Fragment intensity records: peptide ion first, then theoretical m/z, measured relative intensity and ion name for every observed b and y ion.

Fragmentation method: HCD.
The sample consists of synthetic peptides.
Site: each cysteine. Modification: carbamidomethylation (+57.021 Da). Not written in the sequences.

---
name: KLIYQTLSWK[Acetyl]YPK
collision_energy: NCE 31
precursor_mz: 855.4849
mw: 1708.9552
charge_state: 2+
MZ: [147.113, 242.186, 244.166, 355.270, 407.229, 518.334, 577.334, 763.414, 850.446, 947.556, 963.530, 1064.578, 1192.636, 1303.741, 1355.699, 1466.804, 1468.783, 1581.868]
ab: [12, 13, 100, 33, 27, 10, 22, 24, 32, 10, 12, 60, 42, 23, 72, 11, 25, 10]
ion: ["y1", "b2", "y2", "b3", "y3", "b4", "y4", "y5", "y6", "b8", "y7", "y8", "y9", "b10", "y10", "b11", "y11", "y12"]

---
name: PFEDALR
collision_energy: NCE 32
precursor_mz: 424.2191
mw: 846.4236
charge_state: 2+
MZ: [175.119, 245.128, 359.240, 374.171, 474.267, 489.198, 603.310, 750.378]
ab: [22, 12, 30, 4, 20, 1, 64, 100]
ion: ["y1", "b2", "y3", "b3", "y4", "b4", "y5", "y6"]

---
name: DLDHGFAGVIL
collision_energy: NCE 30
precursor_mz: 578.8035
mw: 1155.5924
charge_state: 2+
MZ: [132.102, 245.186, 407.180, 456.714, 481.204, 538.226, 685.294, 756.331, 813.353, 912.421, 1025.505]
ab: [19, 33, 4, 2, 5, 4, 10, 10, 55, 100, 15]
ion: ["y1", "y2", "b8++", "b9++", "b4", "b5", "b6", "b7", "b8", "b9", "b10"]

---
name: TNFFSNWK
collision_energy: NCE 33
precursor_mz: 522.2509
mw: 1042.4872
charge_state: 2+
MZ: [147.113, 216.098, 333.192, 341.171, 363.166, 414.706, 447.235, 534.267, 681.336, 828.404, 942.447]
ab: [17, 94, 39, 2, 13, 2, 19, 100, 77, 85, 9]
ion: ["y1", "b2", "y2", "y5++", "b3", "y6++", "y3", "y4", "y5", "y6", "y7"]

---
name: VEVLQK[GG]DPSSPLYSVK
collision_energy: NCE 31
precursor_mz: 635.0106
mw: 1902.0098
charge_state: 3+
MZ: [147.113, 229.118, 246.181, 328.187, 333.213, 353.710, 397.226, 441.271, 463.751, 489.269, 496.277, 512.277, 546.782, 569.329, 599.309, 609.361, 667.851, 706.413, 731.880, 788.422, 793.445, 811.467, 837.957, 880.477, 902.478, 926.494, 977.530, 1092.557, 1334.695]
ab: [8, 100, 4, 26, 13, 11, 2, 4, 1, 19, 11, 2, 1, 4, 12, 5, 10, 37, 13, 13, 22, 2, 10, 15, 4, 6, 69, 23, 7]
ion: ["y1", "b2", "y2", "b3", "y3", "y6++", "y7++", "b4", "b7++", "y9++", "y4", "b8++", "y10++", "b5", "b10++", "y5", "y11++", "y6", "y12++", "y13++", "y7", "b6", "y14++", "y8", "y15++", "b7", "y9", "y10", "y11"]

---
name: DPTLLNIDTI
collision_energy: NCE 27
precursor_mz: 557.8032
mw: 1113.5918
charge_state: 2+
MZ: [132.102, 213.087, 233.150, 314.135, 427.219, 540.303, 654.346, 767.430, 882.457, 983.504]
ab: [100, 11, 68, 26, 39, 60, 60, 51, 53, 39]
ion: ["y1", "b2", "y2", "b3", "b4", "b5", "b6", "b7", "b8", "b9"]

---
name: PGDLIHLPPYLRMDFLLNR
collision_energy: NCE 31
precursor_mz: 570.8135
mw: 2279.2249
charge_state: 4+
MZ: [175.119, 270.108, 317.171, 373.713, 383.193, 402.246, 479.927, 496.277, 512.278, 589.329, 595.659, 633.336, 662.398, 670.861, 719.387, 728.398, 746.420, 767.914, 824.456, 892.985]
ab: [2, 6, 41, 8, 10, 1, 5, 13, 39, 1, 2, 24, 7, 4, 34, 5, 7, 100, 9, 4]
ion: ["y1", "b3", "b6++", "b7++", "b4", "y3", "y11+++", "b5", "y12+++", "y9++", "y14+++", "b6", "y5", "y10++", "y11++", "y18+++", "b7", "y12++", "y13++", "y14++"]

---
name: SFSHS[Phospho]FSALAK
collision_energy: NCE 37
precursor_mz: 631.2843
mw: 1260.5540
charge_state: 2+
MZ: [147.113, 218.150, 235.108, 331.234, 459.199, 470.718, 489.303, 514.234, 636.372, 931.335]
ab: [100, 64, 18, 14, 11, 10, 12, 21, 16, 13]
ion: ["y1", "y2", "b2", "y3", "b4", "y8++", "y5", "y9++", "y6", "b8"]

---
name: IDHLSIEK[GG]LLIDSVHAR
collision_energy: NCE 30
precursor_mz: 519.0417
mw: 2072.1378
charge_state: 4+
MZ: [175.119, 192.111, 229.118, 240.134, 241.645, 246.156, 283.650, 285.161, 341.870, 342.675, 366.177, 383.215, 399.217, 422.582, 455.759, 465.597, 479.261, 482.283, 503.291, 512.301, 525.783, 532.302, 566.293, 569.315, 582.325, 615.683, 633.370, 638.867, 654.025, 679.377, 684.342, 697.891, 754.433, 797.426, 808.420, 910.510, 1023.595, 1050.558]
ab: [8, 16, 11, 2, 2, 12, 2, 18, 3, 17, 24, 43, 54, 12, 64, 6, 20, 10, 7, 52, 19, 3, 25, 35, 9, 5, 15, 6, 13, 19, 100, 5, 4, 54, 36, 15, 5, 8]
ion: ["y1", "y3++", "b2", "b4++", "y4++", "y2", "b5++", "y5++", "y9+++", "y6++", "b3", "y3", "y7++", "y10+++", "y8++", "y11+++", "b4", "y4", "y12+++", "y9++", "b8++", "y13+++", "b5", "y5", "b9++", "y15+++", "y10++", "b10++", "y16+++", "b6", "y6", "y11++", "y12++", "y7", "b7", "y8", "y9", "b8"]

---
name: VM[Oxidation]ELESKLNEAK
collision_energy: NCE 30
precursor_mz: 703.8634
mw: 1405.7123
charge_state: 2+
MZ: [147.113, 218.150, 247.111, 347.193, 376.154, 461.235, 489.238, 516.290, 574.320, 580.812, 595.292, 618.280, 654.329, 702.414, 789.446, 918.489, 1031.573, 1160.616, 1189.577, 1260.614]
ab: [28, 55, 59, 10, 59, 31, 17, 7, 31, 24, 14, 10, 83, 14, 52, 72, 52, 100, 17, 7]
ion: ["y1", "y2", "b2", "y3", "b3", "y4", "b4", "y9++", "y5", "y10++", "b10++", "b5", "y11++", "y6", "y7", "y8", "y9", "y10", "b10", "b11"]